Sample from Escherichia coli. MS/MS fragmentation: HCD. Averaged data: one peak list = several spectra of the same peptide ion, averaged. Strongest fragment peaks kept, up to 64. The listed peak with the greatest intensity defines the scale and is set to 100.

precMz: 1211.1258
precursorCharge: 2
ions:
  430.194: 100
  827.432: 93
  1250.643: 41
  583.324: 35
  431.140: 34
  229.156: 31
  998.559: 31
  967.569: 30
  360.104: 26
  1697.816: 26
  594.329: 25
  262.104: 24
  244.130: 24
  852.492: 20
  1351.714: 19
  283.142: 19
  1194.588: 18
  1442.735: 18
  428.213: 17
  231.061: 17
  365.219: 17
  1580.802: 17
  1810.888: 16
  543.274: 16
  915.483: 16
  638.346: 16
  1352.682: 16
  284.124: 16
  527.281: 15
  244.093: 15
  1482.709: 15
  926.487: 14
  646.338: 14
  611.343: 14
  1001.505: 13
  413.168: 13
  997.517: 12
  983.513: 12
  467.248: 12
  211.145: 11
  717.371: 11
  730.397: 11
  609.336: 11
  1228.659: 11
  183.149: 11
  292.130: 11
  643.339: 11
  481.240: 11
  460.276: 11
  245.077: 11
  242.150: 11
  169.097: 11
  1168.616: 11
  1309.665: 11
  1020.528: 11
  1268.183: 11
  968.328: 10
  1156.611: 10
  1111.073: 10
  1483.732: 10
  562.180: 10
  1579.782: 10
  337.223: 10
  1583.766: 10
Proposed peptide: IQAANIINTMTPGDVYQTLTTR, 90%
Formula: C104H173N29O35S | Calculated monoisotopic mass: 2420.2370 Da | Share of listed intensity explained: 17% | Source protein: Membrane-bound lytic murein transglycosylase C (mltC, P0C066) | Protein positions: 315-336
Ions assigned: 242.15 b2, 481.24 b5-NH3, 594.33 b6-NH3, 611.34 b6, 1250.64 y11, 1351.71 y12, 1482.71 y13, 1483.73 y13+i, 1583.77 y14, 1697.82 y15, 1810.89 y16